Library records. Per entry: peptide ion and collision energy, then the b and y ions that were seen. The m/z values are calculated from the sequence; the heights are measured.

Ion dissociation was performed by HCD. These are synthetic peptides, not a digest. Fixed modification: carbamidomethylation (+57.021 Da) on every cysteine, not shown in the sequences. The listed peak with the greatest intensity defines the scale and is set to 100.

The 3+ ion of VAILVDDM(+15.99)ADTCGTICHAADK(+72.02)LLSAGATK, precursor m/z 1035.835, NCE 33
<peaks>
pic 147.113 / 12 "y1"
pic 171.113 / 47 "b2"
pic 248.160 / 14 "y2"
pic 284.197 / 100 "b3"
pic 376.219 / 29 "y4"
pic 397.281 / 37 "b4"
pic 447.256 / 20 "y5"
pic 534.288 / 41 "y6"
pic 647.372 / 16 "y7"
pic 760.456 / 12 "y8"
pic 960.572 / 18 "y9"
pic 1075.599 / 6 "y10"
pic 1081.514 / 29 "y20(2+)"
pic 1146.636 / 14 "y11"
pic 1217.674 / 12 "y12"
pic 1248.064 / 11 "y23(2+)"
pic 1305.578 / 9 "y24(2+)"
pic 1354.733 / 10 "y13"
pic 1591.734 / 6 "b15"
</peaks>

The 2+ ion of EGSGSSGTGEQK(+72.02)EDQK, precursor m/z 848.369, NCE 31
<peaks>
pic 147.113 / 8 "y1"
pic 187.071 / 41 "b2"
pic 274.103 / 15 "b3"
pic 275.171 / 12 "y2"
pic 390.198 / 3 "y3"
pic 519.241 / 29 "y4"
pic 562.210 / 13 "b7"
pic 639.794 / 15 "y11(2+)"
pic 663.258 / 16 "b8"
pic 683.310 / 8 "y12(2+)"
pic 847.416 / 75 "y6"
pic 976.458 / 10 "y7"
pic 1033.480 / 48 "y8"
pic 1134.527 / 23 "y9"
pic 1191.549 / 100 "y10"
pic 1278.581 / 12 "y11"
pic 1365.613 / 10 "y12"
</peaks>

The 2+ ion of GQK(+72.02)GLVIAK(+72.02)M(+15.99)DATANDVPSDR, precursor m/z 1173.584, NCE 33
<peaks>
pic 175.119 / 24 "y1"
pic 186.087 / 7 "b2"
pic 290.146 / 2 "y2"
pic 377.178 / 3 "y3"
pic 386.203 / 19 "b3"
pic 443.225 / 9 "b4"
pic 474.231 / 100 "y4"
pic 556.309 / 16 "b5"
pic 573.299 / 48 "y5"
pic 655.377 / 12 "b6"
pic 688.326 / 7 "y6"
pic 768.461 / 5 "b7"
pic 802.369 / 11 "y7"
pic 839.499 / 4 "b8"
pic 873.406 / 13 "y8"
pic 974.454 / 13 "y9"
pic 1039.615 / 3 "b9"
pic 1045.491 / 24 "y10"
pic 1160.518 / 19 "y11"
pic 1307.553 / 13 "y12"
pic 1507.669 / 14 "y13"
pic 1578.706 / 26 "y14"
pic 1691.791 / 18 "y15"
pic 1790.859 / 8 "y16"
</peaks>

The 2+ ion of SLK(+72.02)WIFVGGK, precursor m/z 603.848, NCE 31
<peaks>
pic 147.113 / 95 "y1"
pic 201.123 / 19 "b2"
pic 204.134 / 13 "y2"
pic 254.150 / 8 "y5(2+)"
pic 261.156 / 51 "y3"
pic 360.224 / 44 "y4"
pic 401.239 / 29 "b3"
pic 503.790 / 9 "y8(2+)"
pic 507.293 / 75 "y5"
pic 587.319 / 13 "b4"
pic 620.377 / 62 "y6"
pic 806.456 / 100 "y7"
pic 946.540 / 13 "b7"
pic 1006.572 / 62 "y8"
</peaks>

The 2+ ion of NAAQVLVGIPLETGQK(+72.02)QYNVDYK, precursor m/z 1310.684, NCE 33
<peaks>
pic 147.113 / 12 "y1"
pic 186.087 / 41 "b2"
pic 257.124 / 42 "b3"
pic 310.176 / 17 "y2"
pic 385.183 / 55 "b4"
pic 484.251 / 54 "b5"
pic 597.336 / 34 "b6"
pic 638.314 / 14 "y5"
pic 696.404 / 12 "b7"
pic 753.425 / 30 "b8"
pic 801.378 / 19 "y6"
pic 866.509 / 8 "b9"
pic 929.436 / 24 "y7"
pic 1129.552 / 15 "y8"
pic 1415.680 / 23 "y11"
pic 1754.859 / 100 "y14"
pic 1924.965 / 14 "y16"
</peaks>